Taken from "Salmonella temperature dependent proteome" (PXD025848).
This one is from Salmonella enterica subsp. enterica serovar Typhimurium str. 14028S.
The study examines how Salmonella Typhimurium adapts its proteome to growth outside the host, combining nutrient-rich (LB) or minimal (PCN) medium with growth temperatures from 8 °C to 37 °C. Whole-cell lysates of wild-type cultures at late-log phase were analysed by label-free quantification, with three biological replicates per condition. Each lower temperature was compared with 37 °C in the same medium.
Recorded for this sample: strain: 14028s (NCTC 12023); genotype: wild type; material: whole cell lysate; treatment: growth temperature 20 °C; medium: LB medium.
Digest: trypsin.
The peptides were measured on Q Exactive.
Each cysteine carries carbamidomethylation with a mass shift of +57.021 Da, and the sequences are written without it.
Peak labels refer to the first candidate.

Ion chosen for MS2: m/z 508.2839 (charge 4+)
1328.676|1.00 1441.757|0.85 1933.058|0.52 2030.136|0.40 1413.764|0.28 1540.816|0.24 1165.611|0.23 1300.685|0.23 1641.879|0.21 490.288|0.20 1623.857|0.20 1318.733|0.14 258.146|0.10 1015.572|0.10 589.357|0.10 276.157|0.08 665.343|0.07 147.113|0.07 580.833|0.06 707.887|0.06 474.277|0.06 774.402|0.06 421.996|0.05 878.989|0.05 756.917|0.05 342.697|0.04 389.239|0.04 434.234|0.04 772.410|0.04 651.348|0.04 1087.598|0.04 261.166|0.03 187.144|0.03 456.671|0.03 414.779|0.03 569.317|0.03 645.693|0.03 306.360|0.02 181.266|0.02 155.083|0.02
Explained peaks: 147.113 is y1 +K | 276.157 is y2 +E | 389.239 is y3 +I | 490.288 is y4 +T | 589.357 is y5 +V | 1318.733 is y11 | 1933.058 is y16 | 1165.611 is b10 | 1328.676 is b11 +Y | 1441.757 is b12 +I | 1540.816 is b13 +V | 1641.879 is b14 +T | 258.146 is y2-H2O | 1623.857 is b14-H2O | 1300.685 is a11 | 1413.764 is a12
Best hit: PTRPPYPREAYIVTIEK - 99%
Molecular formula: C94H148N24O26
Precursor error: +3.4 ppm
Explained intensity: 76%
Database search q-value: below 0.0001
Measured neutral mass: 2029.106 Da